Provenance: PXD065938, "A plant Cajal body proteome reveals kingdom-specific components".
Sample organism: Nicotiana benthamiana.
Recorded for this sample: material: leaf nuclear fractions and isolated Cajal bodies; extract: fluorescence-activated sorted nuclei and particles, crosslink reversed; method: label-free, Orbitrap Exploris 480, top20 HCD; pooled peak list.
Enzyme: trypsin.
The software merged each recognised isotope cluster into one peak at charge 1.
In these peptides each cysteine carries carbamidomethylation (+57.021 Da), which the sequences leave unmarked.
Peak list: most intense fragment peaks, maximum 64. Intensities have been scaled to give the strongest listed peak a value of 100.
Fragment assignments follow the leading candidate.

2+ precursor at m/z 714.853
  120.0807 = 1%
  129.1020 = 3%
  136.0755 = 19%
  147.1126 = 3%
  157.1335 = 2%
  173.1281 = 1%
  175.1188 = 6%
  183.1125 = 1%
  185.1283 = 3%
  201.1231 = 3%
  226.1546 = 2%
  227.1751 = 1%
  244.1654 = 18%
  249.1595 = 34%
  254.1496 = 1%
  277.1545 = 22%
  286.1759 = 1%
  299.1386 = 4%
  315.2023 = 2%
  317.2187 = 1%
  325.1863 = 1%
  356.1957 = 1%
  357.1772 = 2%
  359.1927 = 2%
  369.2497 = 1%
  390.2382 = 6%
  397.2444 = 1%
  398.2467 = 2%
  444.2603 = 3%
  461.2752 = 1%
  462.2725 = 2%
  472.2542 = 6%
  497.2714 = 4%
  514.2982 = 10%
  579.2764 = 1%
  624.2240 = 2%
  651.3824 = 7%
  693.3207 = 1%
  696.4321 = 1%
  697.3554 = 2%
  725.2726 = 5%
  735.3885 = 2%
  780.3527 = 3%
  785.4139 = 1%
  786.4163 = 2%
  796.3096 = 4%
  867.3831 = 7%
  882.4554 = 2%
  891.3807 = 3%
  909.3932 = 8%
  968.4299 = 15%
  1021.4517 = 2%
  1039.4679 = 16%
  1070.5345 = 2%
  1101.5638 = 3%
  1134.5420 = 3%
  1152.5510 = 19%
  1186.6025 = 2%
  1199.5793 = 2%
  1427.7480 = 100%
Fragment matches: y1+ at 147.1126, y2+ at 244.1654, y3+ at 359.1927, y5+ at 579.2764, y6+ at 693.3207, y7+ at 780.3527, y8+ at 867.3831, y9+ at 968.4299, y10+ at 1039.4679, y11+ at 1152.5510, b2+ at 277.1545, b3+ at 390.2382, b4+ at 461.2752, y1-H2O+ at 129.1020, y2-H2O+ at 226.1546, y10-H2O+ at 1021.4517, y11-H2O+ at 1134.5420, a2+ at 249.1595, int(LA-CO) at 157.1335, int(LA) at 185.1283, int(IL) at 227.1751, int(LAT) at 286.1759, immonium Y at 136.0755
Proposed peptides: {"YILATSSNGYDPK": "very strong, 99%"}
Modifications: none
Elemental formula: C64H97N15O22
Theoretical neutral mass: 1427.6933 Da
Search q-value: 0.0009
Order taken from the database: Y1-I2, G9-Y10